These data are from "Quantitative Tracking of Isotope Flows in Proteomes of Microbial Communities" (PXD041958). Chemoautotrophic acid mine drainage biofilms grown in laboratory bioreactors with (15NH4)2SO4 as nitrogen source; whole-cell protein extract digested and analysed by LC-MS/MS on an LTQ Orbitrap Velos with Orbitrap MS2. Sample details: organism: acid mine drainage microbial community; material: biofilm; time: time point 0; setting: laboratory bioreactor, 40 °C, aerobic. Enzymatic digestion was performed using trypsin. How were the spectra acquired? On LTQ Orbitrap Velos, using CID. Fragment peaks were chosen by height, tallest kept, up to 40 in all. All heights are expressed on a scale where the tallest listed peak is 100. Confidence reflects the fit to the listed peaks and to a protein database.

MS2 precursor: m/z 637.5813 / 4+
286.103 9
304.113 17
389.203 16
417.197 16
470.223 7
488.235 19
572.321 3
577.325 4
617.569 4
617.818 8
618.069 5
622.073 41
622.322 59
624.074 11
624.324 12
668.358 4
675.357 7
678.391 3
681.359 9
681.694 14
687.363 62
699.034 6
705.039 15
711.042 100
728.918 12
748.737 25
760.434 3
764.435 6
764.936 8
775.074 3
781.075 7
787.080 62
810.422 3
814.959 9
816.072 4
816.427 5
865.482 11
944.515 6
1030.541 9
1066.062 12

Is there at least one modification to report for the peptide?
Modifications to report: none.

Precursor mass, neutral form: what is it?
In daltons, 2546.296, from (m/z − 1.00728) × 4.

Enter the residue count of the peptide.
Residues: 25.

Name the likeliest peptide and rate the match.
  TSDIAGDGTTTATVLAHAIYREGVK (99%)

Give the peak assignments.
711.042 y21+++, 787.080 y23+++, 687.363 y20+++, 748.737 y22+++, 488.235 b5+, 304.113 b3+, 389.203 a4+, 417.197 b4+, 728.918 y13++, 1066.062 y21++, 865.482 y16++, 814.959 y15++, 286.103 b3-H2O+, 1030.541 y20++, 764.936 y14++ isotope, 470.223 b5-H2O+, 944.515 y18++, 764.435 y14++, 668.358 y19+++, 577.325 y16+++, 572.321 y10++, 678.391 y12++